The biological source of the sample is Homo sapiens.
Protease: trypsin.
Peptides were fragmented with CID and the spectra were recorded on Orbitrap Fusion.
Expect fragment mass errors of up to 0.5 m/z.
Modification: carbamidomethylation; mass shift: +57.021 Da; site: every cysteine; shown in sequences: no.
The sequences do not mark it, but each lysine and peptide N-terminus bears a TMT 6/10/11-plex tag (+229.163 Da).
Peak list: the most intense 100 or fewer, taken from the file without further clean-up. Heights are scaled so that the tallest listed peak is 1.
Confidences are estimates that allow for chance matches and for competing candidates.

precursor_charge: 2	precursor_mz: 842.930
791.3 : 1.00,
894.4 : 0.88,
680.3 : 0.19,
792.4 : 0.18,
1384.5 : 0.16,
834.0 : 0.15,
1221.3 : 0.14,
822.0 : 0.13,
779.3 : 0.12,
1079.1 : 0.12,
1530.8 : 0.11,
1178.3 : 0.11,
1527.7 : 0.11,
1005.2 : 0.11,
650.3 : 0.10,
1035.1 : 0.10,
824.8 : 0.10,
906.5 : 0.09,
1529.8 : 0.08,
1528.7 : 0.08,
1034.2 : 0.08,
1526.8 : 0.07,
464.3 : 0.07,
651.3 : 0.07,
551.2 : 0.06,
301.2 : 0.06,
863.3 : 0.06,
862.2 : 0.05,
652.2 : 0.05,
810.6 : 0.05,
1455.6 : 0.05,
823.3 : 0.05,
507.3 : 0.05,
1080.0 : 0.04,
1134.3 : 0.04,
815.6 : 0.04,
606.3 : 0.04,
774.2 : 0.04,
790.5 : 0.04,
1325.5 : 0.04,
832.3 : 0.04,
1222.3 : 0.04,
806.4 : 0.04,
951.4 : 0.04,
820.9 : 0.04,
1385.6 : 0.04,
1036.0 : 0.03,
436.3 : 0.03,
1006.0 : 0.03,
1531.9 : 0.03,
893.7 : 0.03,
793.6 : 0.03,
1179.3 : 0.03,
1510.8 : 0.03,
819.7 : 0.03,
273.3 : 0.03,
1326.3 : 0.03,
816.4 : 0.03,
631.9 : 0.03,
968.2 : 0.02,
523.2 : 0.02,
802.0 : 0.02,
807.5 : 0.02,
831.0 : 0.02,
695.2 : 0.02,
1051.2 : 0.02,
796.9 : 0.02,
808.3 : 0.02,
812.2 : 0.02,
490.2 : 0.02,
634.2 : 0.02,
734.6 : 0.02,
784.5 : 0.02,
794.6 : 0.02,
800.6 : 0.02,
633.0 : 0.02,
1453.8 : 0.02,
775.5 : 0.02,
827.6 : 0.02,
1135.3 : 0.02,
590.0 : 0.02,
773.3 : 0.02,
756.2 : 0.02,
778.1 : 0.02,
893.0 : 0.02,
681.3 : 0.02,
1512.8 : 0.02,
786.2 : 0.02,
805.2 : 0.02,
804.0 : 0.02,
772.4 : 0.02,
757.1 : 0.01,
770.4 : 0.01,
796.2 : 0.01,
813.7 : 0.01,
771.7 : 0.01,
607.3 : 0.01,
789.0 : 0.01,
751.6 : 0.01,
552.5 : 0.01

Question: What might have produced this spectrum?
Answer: AYSEVDGQVFQGR (confident)

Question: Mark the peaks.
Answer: {"301.2": "b1", "464.3": "b2", "490.2": "y4-NH3", "507.3": "y4", "523.2": "a3", "551.2": "b3", "606.3": "y5", "607.3": "y5 isotope", "680.3": "b4", "681.3": "b4 isotope", "774.2": "y7-NH3", "779.3": "b5", "791.3": "y7", "792.4": "y7 isotope", "834.0": "precursor-H2O 2+", "894.4": "b6", "906.5": "y8", "951.4": "b7", "1005.2": "y9", "1079.1": "b8", "1080.0": "b8 isotope", "1178.3": "b9", "1179.3": "b9 isotope", "1221.3": "y11", "1222.3": "y11 isotope", "1325.5": "b10", "1326.3": "b10 isotope", "1384.5": "y12", "1385.6": "y12 isotope", "1510.8": "b12"}

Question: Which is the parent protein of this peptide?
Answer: Probable RNA-binding protein 19 (RBM19, Q9Y4C8), residues 459 to 471.